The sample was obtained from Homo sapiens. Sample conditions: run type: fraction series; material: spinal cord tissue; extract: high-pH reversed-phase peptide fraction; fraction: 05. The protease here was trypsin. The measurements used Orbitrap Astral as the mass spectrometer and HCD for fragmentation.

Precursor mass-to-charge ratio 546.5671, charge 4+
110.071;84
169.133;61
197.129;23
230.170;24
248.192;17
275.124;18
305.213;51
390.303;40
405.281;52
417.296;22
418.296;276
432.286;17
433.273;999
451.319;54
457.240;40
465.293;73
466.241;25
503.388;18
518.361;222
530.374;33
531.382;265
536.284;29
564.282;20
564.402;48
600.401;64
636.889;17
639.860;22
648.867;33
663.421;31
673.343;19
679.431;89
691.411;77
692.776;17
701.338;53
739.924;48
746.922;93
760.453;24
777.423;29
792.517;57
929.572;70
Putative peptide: (+304.21)-LLC(+57.02)PVETHHIDIK(+304.21) (almost certain, 99%)
Modified residues: a TMTpro tag on the N-terminus, carbamidomethylation on C3 and a TMTpro tag on K13
Formula: C86[13C]14H165N21[15N]4O26S
Theoretical neutral mass: 2182.2429 Da
Bond coverage: 9 of 12
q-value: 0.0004
Protein: von Willebrand factor A domain-containing protein 8 (VWA8, A3KMH1)
Location: 1063-1075
Measured neutral mass: 2182.239 Da
Peak annotations: 110.071 (imm H); 169.133 (PV-CO internal); 197.129 (PV internal); 275.124 (HH internal); 305.213 (cleaved tag); 390.303 (a(1)); 418.296 (b(1)); 451.319 (y(1)); 465.293 (y(5)++); 503.388 (a(2)); 531.382 (b(2)); 564.402 (y(2)); 639.860 (y(8)-H2O++); 648.867 (y(8)++); 663.421 (a(3)); 679.431 (y(3)); 691.411 (b(3)); 701.338 (PVETHH internal); 746.922 (y(10)++); 792.517 (y(4)); 929.572 (y(5))